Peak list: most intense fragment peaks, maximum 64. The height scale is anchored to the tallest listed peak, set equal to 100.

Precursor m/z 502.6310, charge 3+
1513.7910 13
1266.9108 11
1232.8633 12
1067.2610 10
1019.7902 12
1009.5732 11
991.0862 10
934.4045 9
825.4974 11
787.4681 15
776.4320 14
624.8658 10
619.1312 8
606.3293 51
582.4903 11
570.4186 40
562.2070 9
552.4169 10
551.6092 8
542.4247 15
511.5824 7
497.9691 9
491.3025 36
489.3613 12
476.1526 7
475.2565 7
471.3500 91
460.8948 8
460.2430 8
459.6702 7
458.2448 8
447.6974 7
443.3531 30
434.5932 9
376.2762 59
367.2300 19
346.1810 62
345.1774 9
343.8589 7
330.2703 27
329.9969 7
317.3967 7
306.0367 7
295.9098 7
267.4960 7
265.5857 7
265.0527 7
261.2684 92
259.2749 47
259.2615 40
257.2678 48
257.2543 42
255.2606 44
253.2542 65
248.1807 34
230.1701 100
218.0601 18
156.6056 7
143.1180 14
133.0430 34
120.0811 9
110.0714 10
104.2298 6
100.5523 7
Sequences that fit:
1. K[+229.1629]LVC[+57.0215]GIDDK[+229.1629] - 95%
Molecular formula: C60[13C]8H118N14[15N]2O19S
Calculated mass: 1504.8689 Da
Precursor error: +1.5 ppm
Explained intensity: 37%
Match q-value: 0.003
Protein's organism: Mytilus galloprovincialis
Fragment assignments: imm(C(cam)) 133.04, intact tag 230.17, a1 330.27, y1 376.28, a2 443.35, b2 471.35, y2 491.30, a3 542.42, b3 570.42, y3 606.33, y5 776.43, b5 787.47

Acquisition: Species of origin: Mytilus galloprovincialis. Mediterranean mussels were challenged with waterborne Vibrio splendidus for 24 hours and hemolymph proteomes were compared with unchallenged controls. Hemocytes and serum were analysed separately, each as a TMT 10-plex of 5 control and 5 infected pools, fractionated into 8 high-pH fractions. Conditions of this sample: run type: fraction series; material: hemocytes; tmt mix: 5 control and 5 Vibrio splendidus infected pools; fraction: high pH fraction 4. Proteins were digested with trypsin. The mass spectrometer was LTQ Orbitrap Elite.